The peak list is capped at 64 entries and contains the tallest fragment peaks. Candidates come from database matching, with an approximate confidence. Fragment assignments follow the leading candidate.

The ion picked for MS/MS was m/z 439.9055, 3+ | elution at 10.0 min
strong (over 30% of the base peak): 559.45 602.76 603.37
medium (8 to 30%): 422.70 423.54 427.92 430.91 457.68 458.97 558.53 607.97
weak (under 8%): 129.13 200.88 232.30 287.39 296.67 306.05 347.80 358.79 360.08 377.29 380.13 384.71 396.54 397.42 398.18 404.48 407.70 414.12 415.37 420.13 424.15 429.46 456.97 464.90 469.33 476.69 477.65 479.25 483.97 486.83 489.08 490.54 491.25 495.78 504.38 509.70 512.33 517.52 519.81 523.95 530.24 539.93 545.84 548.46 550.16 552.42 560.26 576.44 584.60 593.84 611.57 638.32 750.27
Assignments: y9 2+ or b9 2+ (458.97) | y11 2+ (559.45) | y12 2+ (602.76)
Sequence: ISSNAEKVSTPGK
How sure: 75%
Close rivals: -
Precursor neutral mass: 1316.695 Da

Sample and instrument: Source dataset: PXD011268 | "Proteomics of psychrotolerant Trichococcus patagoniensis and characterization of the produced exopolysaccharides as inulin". This sample is of Trichococcus patagoniensis origin. The sample: strain: DSM 18806T; material: cells; treatment: growth at 30 °C; extract: French press lysate, in-gel tryptic digest; fraction: gel slice b. The protease used was trypsin. The mass spectrometer used was LTQ Orbitrap, with CID as the fragmentation method. Expect fragment mass errors of up to 0.5 m/z.